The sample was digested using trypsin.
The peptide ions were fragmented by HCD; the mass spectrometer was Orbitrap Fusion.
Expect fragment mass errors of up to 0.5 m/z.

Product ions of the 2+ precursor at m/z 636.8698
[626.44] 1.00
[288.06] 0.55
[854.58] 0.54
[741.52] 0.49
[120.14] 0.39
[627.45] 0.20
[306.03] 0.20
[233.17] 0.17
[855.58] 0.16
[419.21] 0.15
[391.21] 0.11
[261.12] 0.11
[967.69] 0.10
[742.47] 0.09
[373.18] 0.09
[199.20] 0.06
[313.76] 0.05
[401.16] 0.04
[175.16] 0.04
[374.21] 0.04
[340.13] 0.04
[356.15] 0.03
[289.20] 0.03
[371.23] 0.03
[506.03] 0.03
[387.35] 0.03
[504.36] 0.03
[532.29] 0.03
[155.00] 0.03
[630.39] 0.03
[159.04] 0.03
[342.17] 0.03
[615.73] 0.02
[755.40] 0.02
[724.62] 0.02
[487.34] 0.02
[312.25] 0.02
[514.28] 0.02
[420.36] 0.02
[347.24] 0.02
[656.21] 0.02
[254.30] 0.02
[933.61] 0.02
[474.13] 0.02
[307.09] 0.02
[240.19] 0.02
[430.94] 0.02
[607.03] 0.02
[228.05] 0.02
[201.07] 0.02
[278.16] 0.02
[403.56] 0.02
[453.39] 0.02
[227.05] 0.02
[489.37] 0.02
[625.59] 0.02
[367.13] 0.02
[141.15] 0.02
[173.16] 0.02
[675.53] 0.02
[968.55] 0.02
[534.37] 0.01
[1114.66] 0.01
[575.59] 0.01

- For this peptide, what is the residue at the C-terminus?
  Arginine, R.

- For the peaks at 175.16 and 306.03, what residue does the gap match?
  Delta = 130.87; match: methionine (M) (residue mass 131.04).

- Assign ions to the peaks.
  175.16 (y1 +R), 306.03 (y2 +M), 419.21 (y3 +L), 854.58 (b8), 967.69 (b9 +L), 288.06 (y2-H2O), 420.36 (y3 M+1), 855.58 (b8 M+1), 968.55 (b9 M+1)

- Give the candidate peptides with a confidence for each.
  RAVQATRALMR (prob. 99%)

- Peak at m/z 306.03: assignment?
  m/z 306.03 is identified as y2, representing the last 2 residues (MR), charge 1+.

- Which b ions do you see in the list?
  b8 and b9.

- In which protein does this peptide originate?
  Enoyl-CoA hydratase/isomerase family protein (KEC54_20365, A0AAX3WB67), residues 206 to 216 (other genes whose proteins hold it: 1).